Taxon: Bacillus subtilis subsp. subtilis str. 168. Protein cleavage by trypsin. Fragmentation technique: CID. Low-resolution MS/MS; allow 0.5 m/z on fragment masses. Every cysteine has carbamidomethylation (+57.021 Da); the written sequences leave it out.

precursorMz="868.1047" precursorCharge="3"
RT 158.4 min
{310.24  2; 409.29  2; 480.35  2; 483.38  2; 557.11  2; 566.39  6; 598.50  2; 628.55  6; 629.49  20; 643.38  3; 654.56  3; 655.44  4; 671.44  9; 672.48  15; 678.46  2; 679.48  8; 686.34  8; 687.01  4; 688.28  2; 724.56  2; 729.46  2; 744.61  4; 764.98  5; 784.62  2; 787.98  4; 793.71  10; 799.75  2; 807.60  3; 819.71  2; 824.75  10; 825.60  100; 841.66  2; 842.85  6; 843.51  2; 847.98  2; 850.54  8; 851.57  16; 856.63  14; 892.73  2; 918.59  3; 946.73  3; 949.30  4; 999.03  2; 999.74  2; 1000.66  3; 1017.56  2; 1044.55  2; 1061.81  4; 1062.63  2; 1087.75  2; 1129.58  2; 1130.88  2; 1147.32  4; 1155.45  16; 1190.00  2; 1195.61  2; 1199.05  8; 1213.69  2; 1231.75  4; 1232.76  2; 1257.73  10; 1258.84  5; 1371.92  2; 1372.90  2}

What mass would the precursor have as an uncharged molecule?
Neutral mass: 2601.292 Da; formula: (m/z − 1.00728) × 3.

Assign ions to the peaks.
643.38 [y5], 744.61 [y6 +T], 946.73 [y8 +AM], 1061.81 [y9 +D], 1257.73 [y11 +PV], 629.49 [y11²⁺], 793.71 [y14²⁺ +LTN], 949.30 [y17²⁺ +IVV], 1155.45 [y21²⁺], 1199.05 [y22²⁺ +S], 918.59 [b8], 1017.56 [b9 +V], 1130.88 [b10 +L], 1231.75 [b11 +T], 1147.32 [b21²⁺], 999.74 [b9-H2O], 1062.63 [y9 iso1], 1232.76 [b11 iso1], 1258.84 [y11 iso1]

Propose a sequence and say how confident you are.
(carb)-YSPDSIIVVLTNPVDAMTYAVYK - 0.85

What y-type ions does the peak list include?
y5, y6, y8, y9, y11, y14, y17, y21 and y22.

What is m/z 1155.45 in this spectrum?
Peak at m/z 1155.45, assigned y21²⁺: the last 21 residues (PDSIIVVLTNPVDAMTYAVYK), charge 2+.